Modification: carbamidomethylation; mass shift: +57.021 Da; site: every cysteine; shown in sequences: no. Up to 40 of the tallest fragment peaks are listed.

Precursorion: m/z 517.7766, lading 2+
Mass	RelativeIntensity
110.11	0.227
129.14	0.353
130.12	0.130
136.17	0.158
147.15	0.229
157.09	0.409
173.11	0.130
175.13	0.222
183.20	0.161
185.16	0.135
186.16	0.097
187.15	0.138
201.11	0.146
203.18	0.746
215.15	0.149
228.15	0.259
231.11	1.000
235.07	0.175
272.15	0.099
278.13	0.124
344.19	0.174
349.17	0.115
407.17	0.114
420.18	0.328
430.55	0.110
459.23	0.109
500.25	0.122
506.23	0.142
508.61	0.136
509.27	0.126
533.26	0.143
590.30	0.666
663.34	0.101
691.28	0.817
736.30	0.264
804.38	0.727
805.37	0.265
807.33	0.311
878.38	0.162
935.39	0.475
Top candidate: TELTGIASSR
Match probability: 99%
Mods: none | Elemental formula: C42H75N13O17 | Theoretical neutral mass: 1033.5404 Da | Error: -1.7 ppm | Bonds covered: 7 of 9 | Source protein: Putative virion structural protein 8 (SPN3US_0081, G5DEH4) | Residues the ladder does not order: T1-E2
Assigned peaks:
- 231.11: b2
- 691.28: y7
- 203.18: a2
- 804.38: y8
- 590.30: y6
- 157.09: y1-H2O
- 420.18: y4
- 805.37: y8 isotope
- 175.13: y1
- 344.19: b3
- 533.26: y5
- 508.61: p-H2O 2+
- 349.17: y3

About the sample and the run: Species: Salmonella phage SPN3US. Recorded for this sample: material: cells; medium: M9CA medium with glucose. The protease here was trypsin. Mass spectrometer: Orbitrap Fusion Lumos. Fragment tolerance: 0.5 m/z.